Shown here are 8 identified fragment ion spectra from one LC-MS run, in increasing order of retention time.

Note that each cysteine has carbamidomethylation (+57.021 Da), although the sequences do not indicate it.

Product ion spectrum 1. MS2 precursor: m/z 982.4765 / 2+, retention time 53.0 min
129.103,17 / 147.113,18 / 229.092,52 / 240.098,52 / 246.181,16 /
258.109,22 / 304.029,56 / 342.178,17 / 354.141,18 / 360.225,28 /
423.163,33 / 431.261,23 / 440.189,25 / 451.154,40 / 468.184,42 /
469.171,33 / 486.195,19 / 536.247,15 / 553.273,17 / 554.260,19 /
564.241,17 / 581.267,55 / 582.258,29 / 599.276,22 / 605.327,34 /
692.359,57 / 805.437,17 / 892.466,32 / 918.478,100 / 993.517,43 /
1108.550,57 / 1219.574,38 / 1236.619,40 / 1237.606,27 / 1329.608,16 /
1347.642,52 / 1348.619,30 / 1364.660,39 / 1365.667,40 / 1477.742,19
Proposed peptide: EQNNIQQDTSLSSSANVK selected as M+1 (confidence 0.99)
Explained intensity: 70% | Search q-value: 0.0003 | Taxon: Helicobacter cinaedi | Measured neutral mass: 1962.938 Da (M+1 peak) | Order taken from the database: E1-Q2
Ion assignments:
- y1-H2O, 129.103
- y1, 147.113
- internal NN, 229.092
- b2-H2O, 240.098
- y2, 246.181
- b2, 258.109
- internal NNI, 342.178
- b3-H2O, 354.141
- y3, 360.225
- y4, 431.261
- b4-H2O, 468.184
- b4-NH3, 469.171
- b4, 486.195
- b5-H2O, 581.267
- b5-NH3, 582.258
- b5, 599.276
- y6, 605.327
- y7, 692.359
- y8, 805.437
- y9, 892.466
- y10, 993.517
- y11, 1108.550
- y12-NH3, 1219.574
- y12, 1236.619
- y13-NH3, 1347.642
- y13, 1364.660
- y13 iso1, 1365.667
- y14, 1477.742

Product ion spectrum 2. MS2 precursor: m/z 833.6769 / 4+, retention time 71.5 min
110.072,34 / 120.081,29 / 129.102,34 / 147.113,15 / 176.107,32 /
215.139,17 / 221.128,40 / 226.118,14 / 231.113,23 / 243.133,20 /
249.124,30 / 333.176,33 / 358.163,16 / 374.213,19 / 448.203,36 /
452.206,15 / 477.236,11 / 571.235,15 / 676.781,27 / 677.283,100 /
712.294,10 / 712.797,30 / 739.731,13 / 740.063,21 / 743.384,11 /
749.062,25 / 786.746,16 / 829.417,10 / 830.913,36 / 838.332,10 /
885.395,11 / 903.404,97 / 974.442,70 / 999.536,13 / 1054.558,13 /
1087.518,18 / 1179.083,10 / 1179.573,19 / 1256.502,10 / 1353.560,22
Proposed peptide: FTLDEIKKPQDNKNPPIEHIAPQTEN[+0.9840]GEK (confidence 0.90)
Explained intensity: 67% | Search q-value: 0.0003 | Taxon: Helicobacter cinaedi | Measured neutral mass: 3330.678 Da | Order taken from the database: F1-T2, L3-D4, E5-K8, P9-N14, P15-E18, P22-E25, G27-E28
Ion assignments:
- immonium H, 110.072
- immonium F, 120.081
- y1-H2O, 129.102
- y1, 147.113
- internal TL, 215.139
- a2, 221.128
- internal PQ, 226.118
- b2-H2O, 231.113
- internal EI, 243.133
- b2, 249.124
- y3, 333.176
- internal LDE, 358.163
- y4, 448.203
- y8++, 452.206
- b4, 477.236
- internal PQTEN[+0.9840], 571.235
- b19+++, 749.062
- b20+++, 786.746
- p-NH3++++, 829.417
- y15++, 830.913
- y8-H2O, 885.395
- y8, 903.404
- y9, 974.442
- b18++, 1054.558
- y10, 1087.518
- y21++, 1179.083

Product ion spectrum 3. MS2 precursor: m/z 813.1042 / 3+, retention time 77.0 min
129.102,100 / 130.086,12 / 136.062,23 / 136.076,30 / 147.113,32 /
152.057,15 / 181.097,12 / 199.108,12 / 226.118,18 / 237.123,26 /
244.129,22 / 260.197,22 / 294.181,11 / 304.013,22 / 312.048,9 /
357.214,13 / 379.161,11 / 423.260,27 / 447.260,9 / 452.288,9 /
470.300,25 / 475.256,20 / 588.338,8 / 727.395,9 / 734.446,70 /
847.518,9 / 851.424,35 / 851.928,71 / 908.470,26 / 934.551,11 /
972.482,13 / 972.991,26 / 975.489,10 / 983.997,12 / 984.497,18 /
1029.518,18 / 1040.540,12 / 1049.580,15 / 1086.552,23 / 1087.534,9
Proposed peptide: LDKIEQTSTDKQDSIPTIYIK selected as M+1 (confidence 0.99)
Explained intensity: 66% | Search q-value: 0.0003 | Taxon: Helicobacter cinaedi | Measured neutral mass: 2436.291 Da (M+1 peak) | Order taken from the database: L1-K3, E5-Q6, T7-Q12, P16-I18
Ion assignments:
- y1-H2O, 129.102
- y1-NH3, 130.086
- immonium Y, 136.076
- y1, 147.113
- internal PT-H2O, 181.097
- internal PT, 199.108
- internal DK, 244.129
- y2, 260.197
- b3, 357.214
- y3, 423.260
- b4-H2O, 452.288
- b4, 470.300
- internal PTIY, 475.256
- internal PTIYI, 588.338
- b6, 727.395
- y6, 734.446
- y7, 847.518
- b15++, 851.928
- y8, 934.551
- y17-NH3++, 975.489
- y17++, 983.997
- y17++ iso1, 984.497
- y18++, 1040.540
- y9, 1049.580

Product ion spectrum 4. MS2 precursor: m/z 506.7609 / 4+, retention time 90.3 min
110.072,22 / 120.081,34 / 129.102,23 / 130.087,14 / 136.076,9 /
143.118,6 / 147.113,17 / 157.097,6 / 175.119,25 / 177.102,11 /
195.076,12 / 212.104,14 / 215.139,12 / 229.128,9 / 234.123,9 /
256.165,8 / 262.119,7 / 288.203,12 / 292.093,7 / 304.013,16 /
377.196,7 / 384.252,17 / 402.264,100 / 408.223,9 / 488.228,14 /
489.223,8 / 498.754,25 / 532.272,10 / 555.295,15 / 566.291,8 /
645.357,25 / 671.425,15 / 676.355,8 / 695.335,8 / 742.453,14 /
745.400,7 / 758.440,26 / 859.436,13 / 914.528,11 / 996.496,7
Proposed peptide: NPNFAQEIIHNAHQYVK selected as M+1 (confidence 0.99)
Explained intensity: 37% | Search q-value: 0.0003 | Taxon: Helicobacter cinaedi | Measured neutral mass: 2023.014 Da (M+1 peak) | Order taken from the database: N1-P2, N3-Q6, A12-V16
Ion assignments:
- immonium H, 110.072
- immonium F, 120.081
- y1-H2O, 129.102
- y1-NH3, 130.087
- immonium Y, 136.076
- y1, 147.113
- b2-NH3, 195.076
- b2, 212.104
- y10+++, 408.223
- y8++, 498.754
- y9++, 555.295
- y11++, 676.355
- y6, 745.400
- y7, 859.436
- y8, 996.496

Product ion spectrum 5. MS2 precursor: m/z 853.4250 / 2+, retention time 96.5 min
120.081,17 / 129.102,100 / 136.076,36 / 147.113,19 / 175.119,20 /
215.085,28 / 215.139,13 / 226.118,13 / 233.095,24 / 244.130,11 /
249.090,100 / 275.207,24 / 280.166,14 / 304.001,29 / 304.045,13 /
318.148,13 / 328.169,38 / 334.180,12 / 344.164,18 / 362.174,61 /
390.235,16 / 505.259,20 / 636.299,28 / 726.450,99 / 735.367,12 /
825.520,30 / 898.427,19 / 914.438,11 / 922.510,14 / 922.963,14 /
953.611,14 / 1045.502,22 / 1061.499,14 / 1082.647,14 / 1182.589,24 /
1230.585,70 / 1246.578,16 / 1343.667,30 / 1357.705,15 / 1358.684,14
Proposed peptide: M[+15.9949]TLLGQFYVMDDKK selected as M+1 (confidence 0.99)
Explained intensity: 57% | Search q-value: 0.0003 | Taxon: Helicobacter cinaedi | Measured neutral mass: 1704.835 Da (M+1 peak) | Order taken from the database: M1-T2, G5-Q6
Ion assignments:
- immonium F, 120.081
- y1-H2O, 129.102
- immonium Y, 136.076
- y1, 147.113
- internal TL, 215.139
- internal DK, 244.130
- b2, 249.090
- y2, 275.207
- a3, 334.180
- b3-H2O, 344.164
- b3, 362.174
- y3, 390.235
- y4, 505.259
- y5, 636.299
- y6, 735.367
- y7, 898.427
- y8, 1045.502
- y10, 1230.585
- y11, 1343.667

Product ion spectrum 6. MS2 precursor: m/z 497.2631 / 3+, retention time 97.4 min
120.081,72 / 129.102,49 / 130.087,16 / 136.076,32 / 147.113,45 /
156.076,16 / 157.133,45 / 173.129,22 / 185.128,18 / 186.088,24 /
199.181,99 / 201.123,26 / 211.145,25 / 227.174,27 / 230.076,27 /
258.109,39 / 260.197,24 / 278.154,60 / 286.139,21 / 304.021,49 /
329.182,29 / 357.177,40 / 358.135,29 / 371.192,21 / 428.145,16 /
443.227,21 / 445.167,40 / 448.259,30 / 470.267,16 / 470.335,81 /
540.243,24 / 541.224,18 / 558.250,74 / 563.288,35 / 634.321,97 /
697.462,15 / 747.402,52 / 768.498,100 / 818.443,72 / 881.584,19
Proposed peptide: ISGANDIAIADAVMK selected as M+1 (confidence 0.99)
Explained intensity: 52% | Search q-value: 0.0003 | Taxon: Helicobacter cinaedi | Measured neutral mass: 1488.767 Da (M+1 peak) | Order taken from the database: I1-S2, G3-A4, A12-V13
Ion assignments:
- y1-H2O, 129.102
- y1-NH3, 130.087
- y1, 147.113
- a2, 173.129
- b2, 201.123
- internal ADA, 258.109
- y2, 278.154
- internal DAV, 286.139
- b4, 329.182
- internal ADAV, 357.177
- internal GAND, 358.135
- internal AIAD, 371.192
- b5, 443.227
- y4, 448.259
- b6-H2O, 540.243
- b6-NH3, 541.224
- b6, 558.250
- y5, 563.288
- y6, 634.321
- y7, 747.402
- y8, 818.443

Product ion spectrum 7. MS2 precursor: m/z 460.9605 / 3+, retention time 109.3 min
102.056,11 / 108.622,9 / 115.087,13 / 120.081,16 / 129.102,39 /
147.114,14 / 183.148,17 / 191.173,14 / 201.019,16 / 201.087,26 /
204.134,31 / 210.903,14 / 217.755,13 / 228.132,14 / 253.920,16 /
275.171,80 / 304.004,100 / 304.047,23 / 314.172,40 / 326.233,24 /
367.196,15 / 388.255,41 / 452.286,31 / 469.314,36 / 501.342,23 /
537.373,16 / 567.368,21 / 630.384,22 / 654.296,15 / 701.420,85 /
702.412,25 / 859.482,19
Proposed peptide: LKLNPIAELIAGK selected as M+1 (confidence 0.99)
Explained intensity: 54% | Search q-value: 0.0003 | Taxon: Helicobacter cinaedi | Measured neutral mass: 1379.860 Da (M+1 peak) | Order taken from the database: L1-N4, P5-I6
Ion assignments:
- immonium E, 102.056
- y1-H2O, 129.102
- y1, 147.114
- internal AE, 201.087
- y2, 204.134
- y3, 275.171
- internal IAE, 314.172
- y4, 388.255
- b4-NH3, 452.286
- b4, 469.314
- y5, 501.342
- y6, 630.384
- y7, 701.420

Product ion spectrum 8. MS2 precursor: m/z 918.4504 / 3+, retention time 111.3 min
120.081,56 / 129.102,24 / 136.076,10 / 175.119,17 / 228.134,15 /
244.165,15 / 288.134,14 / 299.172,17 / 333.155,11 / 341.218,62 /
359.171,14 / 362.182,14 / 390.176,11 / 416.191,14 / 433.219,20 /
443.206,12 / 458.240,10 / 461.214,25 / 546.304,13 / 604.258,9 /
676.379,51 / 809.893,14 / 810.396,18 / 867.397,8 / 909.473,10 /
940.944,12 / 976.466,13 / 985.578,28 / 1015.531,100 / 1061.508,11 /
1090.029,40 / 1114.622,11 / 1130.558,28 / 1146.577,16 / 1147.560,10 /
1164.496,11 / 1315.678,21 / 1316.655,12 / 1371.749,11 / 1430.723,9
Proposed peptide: AGFGGAIGGLAFDSTDGKDPNQPFSAVR selected as M+1 (confidence 0.99)
Explained intensity: 73% | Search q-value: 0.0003 | Taxon: Helicobacter cinaedi | Measured neutral mass: 2752.329 Da (M+1 peak) | Order taken from the database: A1-G4, G9-L10, S14-T15, G17-K18, P20-Q22, P23-V27
Ion assignments:
- immonium F, 120.081
- y1, 175.119
- internal IGG, 228.134
- internal GGAI, 299.172
- b4, 333.155
- internal IGGL, 341.218
- a5, 362.182
- b5, 390.176
- a6, 433.219
- b6-H2O, 443.206
- b6, 461.214
- y6, 676.379
- y15++, 809.893
- y15++ iso1, 810.396
- y16++, 867.397
- y17++, 940.944
- y18++, 976.466
- y9, 1015.531
- y20++, 1061.508
- y21++, 1090.029
- y10, 1130.558
- y22++, 1146.577
- y12, 1315.678
- y13, 1430.723

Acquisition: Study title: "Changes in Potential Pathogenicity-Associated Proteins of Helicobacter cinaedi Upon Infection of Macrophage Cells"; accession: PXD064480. Species sampled: Helicobacter cinaedi CCUG 18818 = ATCC BAA-847. Experimental condition: strain: ATCC BAA-847. For digestion, trypsin was used. The instrument was Q Exactive HF.